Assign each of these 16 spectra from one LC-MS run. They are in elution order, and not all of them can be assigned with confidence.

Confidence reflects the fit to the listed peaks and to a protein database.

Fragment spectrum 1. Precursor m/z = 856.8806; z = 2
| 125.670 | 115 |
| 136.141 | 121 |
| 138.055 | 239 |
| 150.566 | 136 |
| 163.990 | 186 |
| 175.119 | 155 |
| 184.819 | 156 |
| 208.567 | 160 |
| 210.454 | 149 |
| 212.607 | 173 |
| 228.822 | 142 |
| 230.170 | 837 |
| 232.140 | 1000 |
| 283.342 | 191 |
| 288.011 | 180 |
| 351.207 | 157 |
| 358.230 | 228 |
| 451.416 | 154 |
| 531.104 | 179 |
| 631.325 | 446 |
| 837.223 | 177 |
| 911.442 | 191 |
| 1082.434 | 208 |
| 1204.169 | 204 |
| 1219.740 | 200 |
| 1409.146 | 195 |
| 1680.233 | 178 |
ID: [TMT6plex]-QTGDVTC[Carbamidomethyl]NC[Carbamidomethyl]TDGR 90%
Theoretical neutral mass: 1711.7457 Da; Precursor error: +0.6 ppm
Marked peaks: y1+ 175.119, tag ion 230.170, y2+ 232.140, b1+ 358.230, b4+ 631.325, y9+ 1082.434

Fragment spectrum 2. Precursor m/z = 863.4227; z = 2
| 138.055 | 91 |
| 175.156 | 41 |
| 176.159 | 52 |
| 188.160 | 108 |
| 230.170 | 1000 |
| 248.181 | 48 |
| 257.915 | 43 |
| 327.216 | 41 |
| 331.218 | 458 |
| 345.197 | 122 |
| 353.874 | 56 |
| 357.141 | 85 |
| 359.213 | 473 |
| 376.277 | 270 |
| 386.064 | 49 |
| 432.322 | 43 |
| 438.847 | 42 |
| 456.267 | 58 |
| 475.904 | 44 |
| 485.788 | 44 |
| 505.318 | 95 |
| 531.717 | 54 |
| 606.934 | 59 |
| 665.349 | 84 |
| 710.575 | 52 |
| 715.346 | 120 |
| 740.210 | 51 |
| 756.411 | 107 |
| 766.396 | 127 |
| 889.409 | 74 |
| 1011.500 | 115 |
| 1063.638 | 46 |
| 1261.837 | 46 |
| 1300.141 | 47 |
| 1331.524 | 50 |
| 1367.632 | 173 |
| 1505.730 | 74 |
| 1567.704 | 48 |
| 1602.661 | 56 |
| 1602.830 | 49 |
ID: [TMT6plex]-EPSGDSSATC[Carbamidomethyl]EK[TMT6plex] 99%
Theoretical neutral mass: 1724.8293 Da; Precursor error: +0.9 ppm
Marked peaks: tag ion 230.170, a1+ 331.218, int. PSGD 357.141, b1+ 359.213, y1+ 376.277, b2+ 456.267, y2+ 505.318, y3+ 665.349, b5+ 715.346, y4+ 766.396, b7+ 889.409, y7+ 1011.500, y11+ 1367.632

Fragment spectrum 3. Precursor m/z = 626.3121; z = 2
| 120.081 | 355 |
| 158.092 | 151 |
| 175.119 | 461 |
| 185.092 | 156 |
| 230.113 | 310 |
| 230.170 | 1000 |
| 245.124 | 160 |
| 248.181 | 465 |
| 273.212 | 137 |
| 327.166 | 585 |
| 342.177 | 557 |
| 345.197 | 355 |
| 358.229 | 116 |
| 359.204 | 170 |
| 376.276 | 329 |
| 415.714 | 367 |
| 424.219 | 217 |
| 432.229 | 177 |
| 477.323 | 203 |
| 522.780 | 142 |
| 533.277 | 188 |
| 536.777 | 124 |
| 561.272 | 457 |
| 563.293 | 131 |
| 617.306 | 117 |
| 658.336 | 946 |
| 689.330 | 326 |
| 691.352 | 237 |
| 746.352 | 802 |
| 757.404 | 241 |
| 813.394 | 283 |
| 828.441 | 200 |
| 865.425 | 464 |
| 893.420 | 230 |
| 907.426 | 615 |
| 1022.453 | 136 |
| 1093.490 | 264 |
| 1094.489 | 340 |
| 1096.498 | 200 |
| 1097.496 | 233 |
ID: [TMT6plex]-DSEQGFPSR 99%
Theoretical neutral mass: 1250.6094 Da; Precursor error: +0.2 ppm
Marked peaks: imm F 120.081, y1-NH3+ 158.092, y1+ 175.119, int. PS 185.092, tag ion 230.170, y2-NH3+ 245.124, y3-NH3+ 342.177, b1+ 345.197, y3+ 359.204, b2+ 432.229, a3+ 533.277, b3+ 561.272, y5+ 563.293, parent-H2O++ 617.306, b4+ 689.330, y6+ 691.352, b5+ 746.352, a6+ 865.425, b6+ 893.420, y8+ 907.426

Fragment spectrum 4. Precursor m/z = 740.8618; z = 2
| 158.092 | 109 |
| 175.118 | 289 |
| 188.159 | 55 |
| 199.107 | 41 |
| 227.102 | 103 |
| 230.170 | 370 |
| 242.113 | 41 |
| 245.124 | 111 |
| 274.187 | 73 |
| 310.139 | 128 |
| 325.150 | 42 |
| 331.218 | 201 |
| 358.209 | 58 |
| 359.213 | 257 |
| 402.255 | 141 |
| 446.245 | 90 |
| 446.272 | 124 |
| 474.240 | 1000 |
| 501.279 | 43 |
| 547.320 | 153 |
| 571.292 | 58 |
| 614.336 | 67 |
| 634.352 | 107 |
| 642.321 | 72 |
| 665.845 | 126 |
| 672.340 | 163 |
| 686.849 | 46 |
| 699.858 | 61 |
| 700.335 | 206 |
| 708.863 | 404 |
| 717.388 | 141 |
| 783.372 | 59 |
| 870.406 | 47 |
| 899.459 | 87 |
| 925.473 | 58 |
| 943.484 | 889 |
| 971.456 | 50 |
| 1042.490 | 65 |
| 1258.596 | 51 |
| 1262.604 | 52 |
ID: [TMT6plex]-EDPEM[Oxidation]STALSR 99%
Theoretical neutral mass: 1479.7078 Da; Precursor error: +0.8 ppm
Marked peaks: y1-NH3+ 158.092, y1+ 175.118, int. PE-CO 199.107, int. PE 227.102, tag ion 230.170, y2-NH3+ 245.124, a1+ 331.218, y3-NH3+ 358.209, b1+ 359.213, a2+ 446.245, y4+ 446.272, b2+ 474.240, y5+ 547.320, b3+ 571.292, y6+ 634.352, a4+ 672.340, b4+ 700.335, parent-CH4SO++ 708.863, y7-CH4SO+ 717.388, b5-CH4SO+ 783.372, b6-CH4SO+ 870.406, y9-CH4SO+ 943.484, b7-CH4SO+ 971.456, b8-CH4SO+ 1042.490

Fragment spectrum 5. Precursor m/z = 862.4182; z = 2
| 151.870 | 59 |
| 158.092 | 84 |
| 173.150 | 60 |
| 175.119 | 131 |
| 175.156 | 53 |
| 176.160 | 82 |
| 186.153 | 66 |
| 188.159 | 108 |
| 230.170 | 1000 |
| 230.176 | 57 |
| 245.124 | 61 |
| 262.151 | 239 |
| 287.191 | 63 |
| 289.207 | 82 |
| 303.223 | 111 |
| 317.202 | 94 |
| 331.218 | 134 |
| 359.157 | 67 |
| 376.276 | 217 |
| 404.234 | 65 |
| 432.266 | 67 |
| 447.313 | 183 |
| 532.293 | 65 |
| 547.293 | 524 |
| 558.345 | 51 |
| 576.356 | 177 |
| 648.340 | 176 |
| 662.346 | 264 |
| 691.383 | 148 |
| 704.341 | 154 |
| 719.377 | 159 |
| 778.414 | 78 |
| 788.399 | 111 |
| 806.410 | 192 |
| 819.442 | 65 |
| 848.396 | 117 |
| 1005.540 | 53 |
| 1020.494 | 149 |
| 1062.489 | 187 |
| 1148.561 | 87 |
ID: [TMT6plex]-SSQGDSGVDLSAESR 99%
Theoretical neutral mass: 1722.8223 Da; Precursor error: -0.3 ppm
Marked peaks: y1-NH3+ 158.092, y1+ 175.119, tag ion 230.170, y2-NH3+ 245.124, y2+ 262.151, a1+ 289.207, b1+ 317.202, int. DSGV 359.157, b2+ 404.234, b3+ 532.293, y6+ 662.346, b5+ 704.341, b7+ 848.396, y10+ 1020.494, b9+ 1062.489

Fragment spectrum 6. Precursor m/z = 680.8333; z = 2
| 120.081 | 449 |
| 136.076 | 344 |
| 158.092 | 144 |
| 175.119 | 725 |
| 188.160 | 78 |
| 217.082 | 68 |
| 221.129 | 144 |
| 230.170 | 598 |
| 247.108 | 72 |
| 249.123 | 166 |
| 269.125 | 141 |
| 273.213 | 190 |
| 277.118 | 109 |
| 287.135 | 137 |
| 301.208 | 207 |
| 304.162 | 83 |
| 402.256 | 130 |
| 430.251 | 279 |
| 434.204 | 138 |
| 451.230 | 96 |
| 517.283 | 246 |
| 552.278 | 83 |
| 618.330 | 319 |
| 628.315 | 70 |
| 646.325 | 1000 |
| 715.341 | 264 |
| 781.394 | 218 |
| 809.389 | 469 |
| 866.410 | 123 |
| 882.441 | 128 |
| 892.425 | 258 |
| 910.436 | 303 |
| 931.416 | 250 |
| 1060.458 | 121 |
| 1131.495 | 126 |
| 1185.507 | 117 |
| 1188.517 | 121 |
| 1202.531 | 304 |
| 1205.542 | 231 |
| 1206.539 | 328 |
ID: [TMT6plex]-AESEYTFER 99%
Theoretical neutral mass: 1359.6510 Da; Precursor error: +0.8 ppm
Marked peaks: imm F 120.081, imm Y 136.076, y1-NH3+ 158.092, y1+ 175.119, int. ES 217.082, int. TF-CO 221.129, tag ion 230.170, int. TF 249.123, a1+ 273.213, int. FE 277.118, y2-NH3+ 287.135, b1+ 301.208, y2+ 304.162, a2+ 402.256, b2+ 430.251, y3-NH3+ 434.204, y3+ 451.230, b3+ 517.283, y4+ 552.278, a4+ 618.330, b4-H2O+ 628.315, b4+ 646.325, y5+ 715.341, a5+ 781.394, b5+ 809.389, a6+ 882.441, b6-H2O+ 892.425, b6+ 910.436, y7+ 931.416, y8+ 1060.458

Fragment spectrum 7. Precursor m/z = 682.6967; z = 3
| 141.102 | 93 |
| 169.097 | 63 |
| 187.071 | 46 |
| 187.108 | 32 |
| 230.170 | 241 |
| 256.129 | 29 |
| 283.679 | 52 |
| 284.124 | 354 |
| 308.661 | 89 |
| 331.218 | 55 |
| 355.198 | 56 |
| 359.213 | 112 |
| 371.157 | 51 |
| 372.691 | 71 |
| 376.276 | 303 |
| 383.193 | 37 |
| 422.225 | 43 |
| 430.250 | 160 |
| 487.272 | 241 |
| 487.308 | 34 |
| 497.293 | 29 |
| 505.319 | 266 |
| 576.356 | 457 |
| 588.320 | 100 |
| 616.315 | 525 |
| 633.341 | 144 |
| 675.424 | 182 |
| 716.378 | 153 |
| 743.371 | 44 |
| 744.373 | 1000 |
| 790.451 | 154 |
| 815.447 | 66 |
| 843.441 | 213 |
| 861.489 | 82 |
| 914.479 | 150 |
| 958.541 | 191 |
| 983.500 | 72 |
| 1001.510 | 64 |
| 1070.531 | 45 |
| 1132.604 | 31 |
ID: [TMT6plex]-EAGEQVASSPADVAEK[TMT6plex] 99%
Theoretical neutral mass: 2045.0683 Da; Precursor error: +0.0 ppm
Marked peaks: int. PA-CO 141.102, int. PA 169.097, int. GE 187.071, tag ion 230.170, int. SPA 256.129, int. PAD 284.124, a1+ 331.218, b1+ 359.213, int. SPAD 371.157, y1+ 376.276, int. PADV 383.193, b2+ 430.250, b3+ 487.272, y2-H2O+ 487.308, y2+ 505.319, y3+ 576.356, a4+ 588.320, b4+ 616.315, y4+ 675.424, a5+ 716.378, b5+ 744.373, y5+ 790.451, a6+ 815.447, b6+ 843.441, y6+ 861.489, b7+ 914.479, y7+ 958.541, b8-H2O+ 983.500, b8+ 1001.510, b9-H2O+ 1070.531, y9+ 1132.604

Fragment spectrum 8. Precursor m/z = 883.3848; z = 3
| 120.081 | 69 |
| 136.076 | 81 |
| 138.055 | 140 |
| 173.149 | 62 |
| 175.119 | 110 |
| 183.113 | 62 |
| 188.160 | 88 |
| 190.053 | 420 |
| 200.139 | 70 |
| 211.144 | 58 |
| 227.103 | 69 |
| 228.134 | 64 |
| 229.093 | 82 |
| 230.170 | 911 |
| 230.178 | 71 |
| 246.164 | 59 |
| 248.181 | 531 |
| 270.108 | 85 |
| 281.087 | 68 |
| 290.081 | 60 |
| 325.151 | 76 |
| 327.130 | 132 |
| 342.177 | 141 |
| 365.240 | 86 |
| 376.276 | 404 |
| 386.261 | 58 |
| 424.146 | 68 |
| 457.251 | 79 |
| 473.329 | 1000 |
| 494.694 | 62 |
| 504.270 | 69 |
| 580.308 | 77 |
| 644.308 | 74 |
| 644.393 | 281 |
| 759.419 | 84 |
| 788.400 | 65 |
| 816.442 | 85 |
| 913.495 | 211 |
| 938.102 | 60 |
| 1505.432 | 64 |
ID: [Acetyl]-M[Oxidation]LNNLTDC[Carbamidomethyl]EDGDGGANPGDGNPK[TMT6plex] 90%
Theoretical neutral mass: 2647.1329 Da; Precursor error: -0.1 ppm
Marked peaks: b1+ 190.053, int. LN-CO 200.139, int. LN 228.134, int. NN 229.093, tag ion 230.170, int. PGD 270.108, int. C[Carbamidomethyl]E 290.081, int. PGDG 327.130, int. LNN 342.177, y1+ 376.276, y7++ 457.251, y2+ 473.329, b5-CH4SO+ 580.308, b5+ 644.308, y4+ 644.393, y5+ 759.419, y6+ 816.442, y7+ 913.495

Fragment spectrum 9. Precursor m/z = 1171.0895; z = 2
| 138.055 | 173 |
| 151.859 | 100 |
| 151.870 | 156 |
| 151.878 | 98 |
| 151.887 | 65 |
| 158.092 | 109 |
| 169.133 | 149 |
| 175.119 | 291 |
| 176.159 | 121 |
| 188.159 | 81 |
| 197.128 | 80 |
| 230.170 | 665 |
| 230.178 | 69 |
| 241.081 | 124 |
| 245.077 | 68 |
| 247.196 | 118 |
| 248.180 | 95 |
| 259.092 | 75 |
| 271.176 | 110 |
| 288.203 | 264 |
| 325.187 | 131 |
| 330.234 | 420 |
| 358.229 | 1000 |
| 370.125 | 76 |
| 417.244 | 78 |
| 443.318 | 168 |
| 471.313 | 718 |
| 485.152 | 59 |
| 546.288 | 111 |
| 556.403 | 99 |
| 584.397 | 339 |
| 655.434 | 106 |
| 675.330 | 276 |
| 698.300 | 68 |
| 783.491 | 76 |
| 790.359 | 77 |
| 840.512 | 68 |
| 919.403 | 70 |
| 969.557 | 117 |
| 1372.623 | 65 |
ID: [TMT6plex]-QLIAQGEPVQEEDEEELR 99%
Theoretical neutral mass: 2340.1648 Da; Precursor error: -0.1 ppm
Marked peaks: y1-NH3+ 158.092, int. PV-CO 169.133, y1+ 175.119, int. PV 197.128, tag ion 230.170, int. EE-H2O 241.081, int. ED 245.077, int. EE 259.092, y2-NH3+ 271.176, y2+ 288.203, int. PVQ 325.187, a1+ 330.234, b1+ 358.229, y3+ 417.244, a2+ 443.318, b2+ 471.313, y4+ 546.288, a3+ 556.403, b3+ 584.397, b4+ 655.434, y5+ 675.330, int. PVQEED 698.300, b5+ 783.491, y6+ 790.359, b6+ 840.512, y7+ 919.403, b7+ 969.557, y11+ 1372.623

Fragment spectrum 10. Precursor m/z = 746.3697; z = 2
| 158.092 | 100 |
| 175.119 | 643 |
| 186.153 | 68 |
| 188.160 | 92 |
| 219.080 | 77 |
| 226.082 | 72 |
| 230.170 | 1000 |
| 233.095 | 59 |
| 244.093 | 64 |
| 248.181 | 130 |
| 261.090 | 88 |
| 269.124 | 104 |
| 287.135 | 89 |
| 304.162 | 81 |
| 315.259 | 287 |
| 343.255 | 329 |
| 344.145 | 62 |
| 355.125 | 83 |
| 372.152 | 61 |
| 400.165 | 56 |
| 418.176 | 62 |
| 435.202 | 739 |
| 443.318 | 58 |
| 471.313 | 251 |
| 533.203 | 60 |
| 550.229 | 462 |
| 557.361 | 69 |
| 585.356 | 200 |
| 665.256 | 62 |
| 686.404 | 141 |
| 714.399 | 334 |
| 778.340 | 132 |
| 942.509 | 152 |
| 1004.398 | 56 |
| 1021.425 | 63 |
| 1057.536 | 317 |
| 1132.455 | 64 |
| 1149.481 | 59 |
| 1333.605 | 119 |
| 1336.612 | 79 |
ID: [TMT6plex]-LQNELDDMER 99%
Theoretical neutral mass: 1490.7238 Da; Precursor error: +0.7 ppm
Marked peaks: y1-NH3+ 158.092, y1+ 175.119, int. NE-H2O 226.082, tag ion 230.170, int. ME-CO 233.095, int. NE 244.093, int. ME 261.090, y2-NH3+ 287.135, y2+ 304.162, a1+ 315.259, b1+ 343.255, int. LDD 344.145, int. QNE 372.152, y3-NH3+ 418.176, y3+ 435.202, a2+ 443.318, b2+ 471.313, y4-NH3+ 533.203, y4+ 550.229, a3+ 557.361, b3+ 585.356, y5+ 665.256, a4+ 686.404, b4+ 714.399, y6+ 778.340, b6+ 942.509, y8-NH3+ 1004.398, y8+ 1021.425, b7+ 1057.536, y9-NH3+ 1132.455, y9+ 1149.481

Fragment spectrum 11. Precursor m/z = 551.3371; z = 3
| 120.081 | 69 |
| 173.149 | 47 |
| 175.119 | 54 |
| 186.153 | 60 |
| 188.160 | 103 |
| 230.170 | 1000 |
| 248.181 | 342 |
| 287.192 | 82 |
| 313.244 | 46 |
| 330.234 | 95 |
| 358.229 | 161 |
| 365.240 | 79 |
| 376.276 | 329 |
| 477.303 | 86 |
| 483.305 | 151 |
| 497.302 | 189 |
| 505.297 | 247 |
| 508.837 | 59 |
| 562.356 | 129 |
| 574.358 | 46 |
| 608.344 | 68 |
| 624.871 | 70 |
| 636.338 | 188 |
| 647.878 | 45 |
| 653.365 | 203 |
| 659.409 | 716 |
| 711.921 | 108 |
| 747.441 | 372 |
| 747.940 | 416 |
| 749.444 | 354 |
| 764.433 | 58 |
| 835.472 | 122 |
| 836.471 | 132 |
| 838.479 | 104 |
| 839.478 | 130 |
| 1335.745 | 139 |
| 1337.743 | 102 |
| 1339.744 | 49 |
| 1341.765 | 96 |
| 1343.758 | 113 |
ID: [TMT6plex]-GAFMK[TMT6plex]PWK[TMT6plex] 99%
Theoretical neutral mass: 1650.9888 Da; Precursor error: +0.4 ppm
Marked peaks: imm F 120.081, tag ion 230.170, b1+ 287.192, a2+ 330.234, b2+ 358.229, y1+ 376.276, a3+ 477.303, b5++ 497.302, b3+ 505.297, y4++ 508.837, y2+ 562.356, y5++ 574.358, a4+ 608.344, b4+ 636.338, y3+ 659.409

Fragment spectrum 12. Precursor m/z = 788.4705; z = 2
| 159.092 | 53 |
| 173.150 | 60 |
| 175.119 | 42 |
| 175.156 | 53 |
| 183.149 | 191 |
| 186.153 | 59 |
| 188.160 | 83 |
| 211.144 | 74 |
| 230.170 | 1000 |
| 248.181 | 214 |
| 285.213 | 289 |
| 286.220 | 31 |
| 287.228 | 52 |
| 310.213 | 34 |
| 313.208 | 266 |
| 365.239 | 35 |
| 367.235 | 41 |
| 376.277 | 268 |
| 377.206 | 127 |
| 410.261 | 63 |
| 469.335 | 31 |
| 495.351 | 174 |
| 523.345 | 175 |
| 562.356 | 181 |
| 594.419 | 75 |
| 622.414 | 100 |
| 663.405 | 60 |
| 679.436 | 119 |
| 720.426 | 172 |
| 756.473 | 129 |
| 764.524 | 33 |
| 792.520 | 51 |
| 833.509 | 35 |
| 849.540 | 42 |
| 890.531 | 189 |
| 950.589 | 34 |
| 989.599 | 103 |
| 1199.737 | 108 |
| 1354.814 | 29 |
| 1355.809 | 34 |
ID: [TMT6plex]-M[Oxidation]PLVGLGTWK[TMT6plex] 50% / [TMT6plex]-M[Oxidation]PIVGLGTWK[TMT6plex] 50%
These differ only by I and L, which have the same mass.
Marked peaks for the leading candidate: imm W 159.092, tag ion 230.170, int. PLV 310.213, int. PLVG 367.235, y1+ 376.277, b1+ 377.206, b2-CH4SO+ 410.261, b3-CH4SO+ 523.345, y2+ 562.356, b4-CH4SO+ 622.414, y3+ 663.405, b5-CH4SO+ 679.436, y4+ 720.426, parent-CH4SO++ 756.473, b6-CH4SO+ 792.520, y5+ 833.509, b7-CH4SO+ 849.540, y6+ 890.531, b8-CH4SO+ 950.589, y7+ 989.599, y9+ 1199.737

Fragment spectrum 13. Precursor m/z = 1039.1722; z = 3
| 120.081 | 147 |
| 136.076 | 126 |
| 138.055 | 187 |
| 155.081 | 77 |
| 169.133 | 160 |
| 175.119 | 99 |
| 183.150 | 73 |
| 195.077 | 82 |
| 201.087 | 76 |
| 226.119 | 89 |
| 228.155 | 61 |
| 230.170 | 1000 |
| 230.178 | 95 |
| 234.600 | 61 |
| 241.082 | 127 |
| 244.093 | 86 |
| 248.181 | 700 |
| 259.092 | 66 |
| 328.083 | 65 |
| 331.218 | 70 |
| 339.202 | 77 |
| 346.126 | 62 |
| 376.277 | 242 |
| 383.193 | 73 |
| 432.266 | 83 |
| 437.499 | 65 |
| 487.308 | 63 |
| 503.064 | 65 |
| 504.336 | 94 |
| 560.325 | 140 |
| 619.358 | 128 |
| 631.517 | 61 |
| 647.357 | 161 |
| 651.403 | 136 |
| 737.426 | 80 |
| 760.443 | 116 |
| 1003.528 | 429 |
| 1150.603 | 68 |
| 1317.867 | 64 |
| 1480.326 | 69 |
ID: [TMT6plex]-TTQSLQDFPVADSEEEAEEEFQK[TMT6plex] 90%
Theoretical neutral mass: 3114.4923 Da; Precursor error: +0.8 ppm
Marked peaks: imm F 120.081, tag ion 230.170, b1+ 331.218, int. SEE 346.126, y1+ 376.277, int. PVAD 383.193, b2+ 432.266, y2-NH3+ 487.308, y2+ 504.336, b3+ 560.325, a4+ 619.358, b4+ 647.357, y3+ 651.403, b5+ 760.443, b7+ 1003.528, b8+ 1150.603

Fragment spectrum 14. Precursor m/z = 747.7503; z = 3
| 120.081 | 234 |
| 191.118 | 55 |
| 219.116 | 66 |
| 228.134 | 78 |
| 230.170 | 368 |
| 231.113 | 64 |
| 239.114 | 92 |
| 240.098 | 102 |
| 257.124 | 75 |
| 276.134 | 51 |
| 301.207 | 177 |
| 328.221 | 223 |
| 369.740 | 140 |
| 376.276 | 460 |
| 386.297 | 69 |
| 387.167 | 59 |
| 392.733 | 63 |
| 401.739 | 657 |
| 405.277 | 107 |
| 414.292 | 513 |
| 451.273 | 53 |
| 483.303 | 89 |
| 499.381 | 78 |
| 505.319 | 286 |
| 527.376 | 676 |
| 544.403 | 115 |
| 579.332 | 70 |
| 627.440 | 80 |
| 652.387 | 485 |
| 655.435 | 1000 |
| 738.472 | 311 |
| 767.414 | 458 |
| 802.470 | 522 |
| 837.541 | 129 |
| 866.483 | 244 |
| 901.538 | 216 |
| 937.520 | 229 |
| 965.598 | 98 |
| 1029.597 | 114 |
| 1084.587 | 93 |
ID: [TMT6plex]-ALLQM[Oxidation]VQQFAVDFEK[TMT6plex] 99%
Theoretical neutral mass: 2240.2281 Da; Precursor error: +0.4 ppm
Marked peaks: imm F 120.081, int. VQ 228.134, tag ion 230.170, int. QQ 257.124, int. QF 276.134, b1+ 301.207, y1+ 376.276, a2+ 386.297, b2+ 414.292, a3+ 499.381, y2+ 505.319, b3+ 527.376, a4+ 627.440, y3+ 652.387, b4+ 655.435, b5-CH4SO+ 738.472, y4+ 767.414, b5+ 802.470, b6-CH4SO+ 837.541, y5+ 866.483, b6+ 901.538, y6+ 937.520, b7-CH4SO+ 965.598, b7+ 1029.597, y7+ 1084.587

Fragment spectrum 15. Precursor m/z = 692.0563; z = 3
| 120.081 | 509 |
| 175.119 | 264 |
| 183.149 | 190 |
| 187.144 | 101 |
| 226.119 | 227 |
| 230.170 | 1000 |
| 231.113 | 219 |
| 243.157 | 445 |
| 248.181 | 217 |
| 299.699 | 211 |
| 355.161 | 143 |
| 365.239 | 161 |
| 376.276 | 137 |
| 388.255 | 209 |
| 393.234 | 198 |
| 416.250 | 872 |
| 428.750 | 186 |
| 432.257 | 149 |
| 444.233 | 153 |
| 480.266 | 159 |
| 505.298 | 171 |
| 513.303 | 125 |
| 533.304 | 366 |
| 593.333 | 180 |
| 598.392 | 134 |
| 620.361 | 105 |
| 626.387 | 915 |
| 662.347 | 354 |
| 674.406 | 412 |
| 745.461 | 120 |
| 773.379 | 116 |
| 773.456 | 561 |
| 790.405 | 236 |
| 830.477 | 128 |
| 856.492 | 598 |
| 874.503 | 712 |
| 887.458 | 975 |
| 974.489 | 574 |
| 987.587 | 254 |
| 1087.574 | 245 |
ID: [TMT6plex]-WPIFTLLSPQETGSIR 99%
Theoretical neutral mass: 2073.1462 Da; Precursor error: +0.4 ppm
Marked peaks: imm F 120.081, y1+ 175.119, int. PQ 226.119, tag ion 230.170, int. PQE 355.161, a1+ 388.255, b1+ 416.250, y4+ 432.257, y8++ 444.233, b2+ 513.303, y5+ 533.304, a3+ 598.392, b3+ 626.387, y6+ 662.347, a4+ 745.461, y7-NH3+ 773.379, b4+ 773.456, y7+ 790.405, b5-H2O+ 856.492, b5+ 874.503, y8+ 887.458, y9+ 974.489, b6+ 987.587, y10+ 1087.574

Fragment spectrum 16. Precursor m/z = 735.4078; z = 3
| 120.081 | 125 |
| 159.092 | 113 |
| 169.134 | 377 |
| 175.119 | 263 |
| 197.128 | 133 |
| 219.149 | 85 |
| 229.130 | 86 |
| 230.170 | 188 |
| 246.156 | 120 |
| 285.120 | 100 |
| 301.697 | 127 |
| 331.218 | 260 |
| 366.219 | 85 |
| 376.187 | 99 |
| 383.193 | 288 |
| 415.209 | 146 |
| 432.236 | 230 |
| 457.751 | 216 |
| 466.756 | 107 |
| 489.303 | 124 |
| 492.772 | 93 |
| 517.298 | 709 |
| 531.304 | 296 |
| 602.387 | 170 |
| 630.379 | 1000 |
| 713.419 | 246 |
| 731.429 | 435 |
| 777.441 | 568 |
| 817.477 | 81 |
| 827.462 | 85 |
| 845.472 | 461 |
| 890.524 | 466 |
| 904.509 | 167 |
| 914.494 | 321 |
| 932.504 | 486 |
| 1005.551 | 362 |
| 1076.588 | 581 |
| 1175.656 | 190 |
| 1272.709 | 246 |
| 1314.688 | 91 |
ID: [TMT6plex]-TWITNSPVADLFVVWAR 99%
Theoretical neutral mass: 2203.1993 Da; Precursor error: +1.0 ppm
Marked peaks: imm F 120.081, imm W 159.092, int. PV-CO 169.134, y1+ 175.119, int. PV 197.128, y2-NH3+ 229.130, tag ion 230.170, y2+ 246.156, b1+ 331.218, int. DLF 376.187, int. PVAD 383.193, y3-NH3+ 415.209, y3+ 432.236, a2+ 489.303, b2+ 517.298, y4+ 531.304, a3+ 602.387, b3+ 630.379, b4-H2O+ 713.419, b4+ 731.429, y6+ 777.441, a5+ 817.477, b5-H2O+ 827.462, b5+ 845.472, y7+ 890.524, a6+ 904.509, b6-H2O+ 914.494, b6+ 932.504, y8+ 1005.551, y9+ 1076.588, y10+ 1175.656, y11+ 1272.709, b10+ 1314.688

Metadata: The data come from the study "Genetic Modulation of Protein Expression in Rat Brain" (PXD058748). The origin of the sample is Rattus norvegicus. Sample details: material: whole brain. Peptides were produced with trypsin as the protease. The fragmentation method was HCD, and the measurements were made on Orbitrap Fusion.